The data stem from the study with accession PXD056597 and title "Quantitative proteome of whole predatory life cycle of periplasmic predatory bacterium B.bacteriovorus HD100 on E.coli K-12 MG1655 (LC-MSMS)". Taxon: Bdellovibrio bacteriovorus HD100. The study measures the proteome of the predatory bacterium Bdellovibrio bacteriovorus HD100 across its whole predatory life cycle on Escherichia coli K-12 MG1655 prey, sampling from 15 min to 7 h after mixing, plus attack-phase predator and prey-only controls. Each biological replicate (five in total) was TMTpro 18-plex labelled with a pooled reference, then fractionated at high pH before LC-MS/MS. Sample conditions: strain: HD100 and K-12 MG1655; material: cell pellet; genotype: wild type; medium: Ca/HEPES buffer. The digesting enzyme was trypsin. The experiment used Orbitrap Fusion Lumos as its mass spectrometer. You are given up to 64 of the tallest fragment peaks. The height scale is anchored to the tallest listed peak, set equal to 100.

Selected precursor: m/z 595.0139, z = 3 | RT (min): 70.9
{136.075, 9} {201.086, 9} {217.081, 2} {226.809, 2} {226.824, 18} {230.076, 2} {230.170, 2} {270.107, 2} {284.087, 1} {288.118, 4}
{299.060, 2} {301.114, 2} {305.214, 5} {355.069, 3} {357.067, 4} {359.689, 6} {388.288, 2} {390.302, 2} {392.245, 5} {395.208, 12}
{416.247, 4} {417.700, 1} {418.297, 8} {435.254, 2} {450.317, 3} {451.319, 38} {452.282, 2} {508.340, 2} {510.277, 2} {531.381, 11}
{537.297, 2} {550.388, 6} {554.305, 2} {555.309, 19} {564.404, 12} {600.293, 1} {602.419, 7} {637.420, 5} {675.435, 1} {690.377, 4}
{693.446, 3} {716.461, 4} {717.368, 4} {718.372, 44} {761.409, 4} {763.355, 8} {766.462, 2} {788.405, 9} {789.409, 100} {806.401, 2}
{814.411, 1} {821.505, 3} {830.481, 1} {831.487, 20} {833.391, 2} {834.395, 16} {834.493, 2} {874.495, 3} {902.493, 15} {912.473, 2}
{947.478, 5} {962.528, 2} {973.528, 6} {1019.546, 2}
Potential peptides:
- (+304.21)-IIANDMGAEIK(+304.21)	0.99
Calculated monoisotopic mass: 1782.0207 Da
Error: -0.4 ppm
Share of listed intensity explained: 25%
Bond coverage: 10 of 10
What each peak is:
{136.075, 9} [unassigned] {201.086, 9} [unassigned] {217.081, 2} [unassigned] {226.809, 2} [unassigned] {226.824, 18} [unassigned] {230.076, 2} [unassigned] {230.170, 2} [unassigned] {270.107, 2} [unassigned] {284.087, 1} [unassigned] {288.118, 4} [unassigned]
{299.060, 2} [unassigned] {301.114, 2} [internal AND] {305.214, 5} [cleaved tag] {355.069, 3} [unassigned] {357.067, 4} [unassigned] {359.689, 6} [unassigned] {388.288, 2} [unassigned] {390.302, 2} [a1+] {392.245, 5} [unassigned] {395.208, 12} [unassigned]
{416.247, 4} [unassigned] {417.700, 1} [unassigned] {418.297, 8} [b1+] {435.254, 2} [unassigned] {450.317, 3} [unassigned] {451.319, 38} [y1+] {452.282, 2} [unassigned] {508.340, 2} [unassigned] {510.277, 2} [unassigned] {531.381, 11} [b2+]
{537.297, 2} [unassigned] {550.388, 6} [unassigned] {554.305, 2} [unassigned] {555.309, 19} [unassigned] {564.404, 12} [y2+] {600.293, 1} [unassigned] {602.419, 7} [b3+] {637.420, 5} [unassigned] {675.435, 1} [y3-H2O+] {690.377, 4} [unassigned]
{693.446, 3} [y3+] {716.461, 4} [b4+] {717.368, 4} [unassigned] {718.372, 44} [unassigned] {761.409, 4} [unassigned] {763.355, 8} [unassigned] {766.462, 2} [unassigned] {788.405, 9} [unassigned] {789.409, 100} [unassigned] {806.401, 2} [unassigned]
{814.411, 1} [unassigned] {821.505, 3} [y5+] {830.481, 1} [unassigned] {831.487, 20} [b5+] {833.391, 2} [unassigned] {834.395, 16} [unassigned] {834.493, 2} [unassigned] {874.495, 3} [unassigned] {902.493, 15} [unassigned] {912.473, 2} [unassigned]
{947.478, 5} [unassigned] {962.528, 2} [b6+] {973.528, 6} [unassigned] {1019.546, 2} [b7+]